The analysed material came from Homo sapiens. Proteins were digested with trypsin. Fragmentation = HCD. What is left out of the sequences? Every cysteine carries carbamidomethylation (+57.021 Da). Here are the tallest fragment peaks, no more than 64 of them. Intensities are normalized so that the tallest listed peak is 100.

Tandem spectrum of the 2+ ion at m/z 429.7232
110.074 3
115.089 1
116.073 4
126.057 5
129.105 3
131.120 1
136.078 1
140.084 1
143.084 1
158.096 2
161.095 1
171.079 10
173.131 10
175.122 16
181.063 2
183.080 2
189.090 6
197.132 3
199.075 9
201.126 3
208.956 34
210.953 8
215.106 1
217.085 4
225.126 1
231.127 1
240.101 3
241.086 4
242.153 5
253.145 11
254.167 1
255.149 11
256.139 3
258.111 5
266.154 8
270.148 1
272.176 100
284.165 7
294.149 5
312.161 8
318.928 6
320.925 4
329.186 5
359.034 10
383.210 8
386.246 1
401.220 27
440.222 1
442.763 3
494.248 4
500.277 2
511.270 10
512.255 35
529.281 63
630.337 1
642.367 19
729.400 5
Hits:
1. ESIQEPR (confidence 99%)
PTMs: none
Elemental formula: C35H59N11O14
Monoisotopic mass: 857.4243 Da
Error: +8.8 ppm
From protein: Coiled-coil domain-containing protein R3HCC1L (R3HCC1L, Q7Z5L2)
Species: Homo sapiens
Order not shown by the fragments: none
Assignments: y1 +R 175.122; y2 +P 272.176; y3 +E 401.220; y4 +Q 529.281; y5 +I 642.367; y6 +S 729.400; b2 +ES 217.085; y1-NH3 158.096; y2-H2O 254.167; y2-NH3 255.149; y3-H2O 383.210; y4-H2O 511.270; y4-NH3 512.255; y4-H2O(2+) 256.139; b2-H2O 199.075; b3-H2O 312.161; b4-H2O 440.222; a2 189.090; int(SI-CO) 173.131; int(SI) 201.126; int(QE-H2O) 240.101; int(IQ) 242.153; int(QE) 258.111; int(SIQ) 329.186